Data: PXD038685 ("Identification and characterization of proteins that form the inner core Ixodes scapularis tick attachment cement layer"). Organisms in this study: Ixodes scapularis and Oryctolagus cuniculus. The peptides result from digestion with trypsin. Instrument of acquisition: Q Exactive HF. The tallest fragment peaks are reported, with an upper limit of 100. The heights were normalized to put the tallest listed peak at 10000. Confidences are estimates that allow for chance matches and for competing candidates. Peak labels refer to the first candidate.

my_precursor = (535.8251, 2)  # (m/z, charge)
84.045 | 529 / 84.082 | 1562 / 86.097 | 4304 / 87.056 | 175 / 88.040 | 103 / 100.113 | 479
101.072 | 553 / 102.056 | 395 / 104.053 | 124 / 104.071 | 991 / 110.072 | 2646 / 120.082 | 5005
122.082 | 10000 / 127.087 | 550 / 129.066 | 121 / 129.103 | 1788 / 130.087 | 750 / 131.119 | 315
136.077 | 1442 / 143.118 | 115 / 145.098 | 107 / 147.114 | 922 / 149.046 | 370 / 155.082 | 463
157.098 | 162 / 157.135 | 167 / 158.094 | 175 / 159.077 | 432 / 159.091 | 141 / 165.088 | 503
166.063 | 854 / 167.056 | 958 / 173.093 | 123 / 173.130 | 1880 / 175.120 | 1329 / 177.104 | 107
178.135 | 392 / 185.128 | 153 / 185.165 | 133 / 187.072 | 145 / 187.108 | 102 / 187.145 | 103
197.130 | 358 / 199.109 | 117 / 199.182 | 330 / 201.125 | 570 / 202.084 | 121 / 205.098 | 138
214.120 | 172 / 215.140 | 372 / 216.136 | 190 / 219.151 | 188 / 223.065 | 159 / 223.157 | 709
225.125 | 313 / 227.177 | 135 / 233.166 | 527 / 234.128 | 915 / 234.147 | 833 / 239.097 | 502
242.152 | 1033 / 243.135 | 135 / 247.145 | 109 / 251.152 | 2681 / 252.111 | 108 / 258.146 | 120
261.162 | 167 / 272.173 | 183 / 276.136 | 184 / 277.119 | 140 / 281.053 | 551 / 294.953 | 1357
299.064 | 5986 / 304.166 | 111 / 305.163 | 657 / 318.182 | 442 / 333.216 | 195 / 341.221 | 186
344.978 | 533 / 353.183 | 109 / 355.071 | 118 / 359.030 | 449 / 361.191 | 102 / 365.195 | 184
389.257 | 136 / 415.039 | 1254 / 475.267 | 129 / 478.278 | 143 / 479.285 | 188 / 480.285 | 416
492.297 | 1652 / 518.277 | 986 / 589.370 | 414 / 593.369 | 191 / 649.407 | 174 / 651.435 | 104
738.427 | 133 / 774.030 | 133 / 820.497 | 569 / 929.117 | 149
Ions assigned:
y1: 147.114
y2: 234.147
y3: 333.216
y4: 480.285
y5: 593.369
y7: 820.497
y8 2+: 479.285
b2: 251.152
b3: 365.195
b4: 478.278
b6: 738.427
y1-H2O: 129.103
y1-NH3: 130.087
y2-H2O: 216.136
a2: 223.157
int(NLL): 341.221
immonium K-NH3: 84.082
immonium L/I: 86.097
immonium N: 87.056
immonium H: 110.072
immonium F: 120.082
Top hit: LHNLLFVSK [99%]
Molecular formula: C51H83N13O12
Share of listed intensity explained: 34%
Species: Ixodes scapularis
Order taken from the database: none